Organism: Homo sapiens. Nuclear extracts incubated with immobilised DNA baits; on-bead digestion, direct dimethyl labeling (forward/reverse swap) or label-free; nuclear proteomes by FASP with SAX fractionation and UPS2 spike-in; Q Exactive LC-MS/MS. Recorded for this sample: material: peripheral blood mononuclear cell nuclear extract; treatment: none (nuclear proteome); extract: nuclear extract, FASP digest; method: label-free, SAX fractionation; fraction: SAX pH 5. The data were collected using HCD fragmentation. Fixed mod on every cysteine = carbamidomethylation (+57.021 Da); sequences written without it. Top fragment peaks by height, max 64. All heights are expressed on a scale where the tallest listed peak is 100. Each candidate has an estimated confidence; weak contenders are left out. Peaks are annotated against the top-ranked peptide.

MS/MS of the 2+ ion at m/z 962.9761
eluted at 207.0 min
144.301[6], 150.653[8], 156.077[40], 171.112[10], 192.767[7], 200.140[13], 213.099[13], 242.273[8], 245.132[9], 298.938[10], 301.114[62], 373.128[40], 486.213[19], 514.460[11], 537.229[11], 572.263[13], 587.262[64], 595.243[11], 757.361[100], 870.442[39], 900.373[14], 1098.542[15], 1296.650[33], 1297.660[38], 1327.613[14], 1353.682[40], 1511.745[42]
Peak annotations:
- 757.361: y7
- 587.262: y5
- 301.114: b3
- 1511.745: y15
- 1353.682: y13
- 156.077: y1
- 373.128: y3
- 870.442: y8
- 1297.660: y12 13C
- 1296.650: y12
- 486.213: y4
- 1098.542: y10
- 572.263: b6
- 213.099: y2
- 171.112: int LG
Matches:
* GENLGTGPTDLIGLTICGH (99%)
Modified residues: only the fixed ones
Molecular formula: C81H133N23O29S
Taxon: Homo sapiens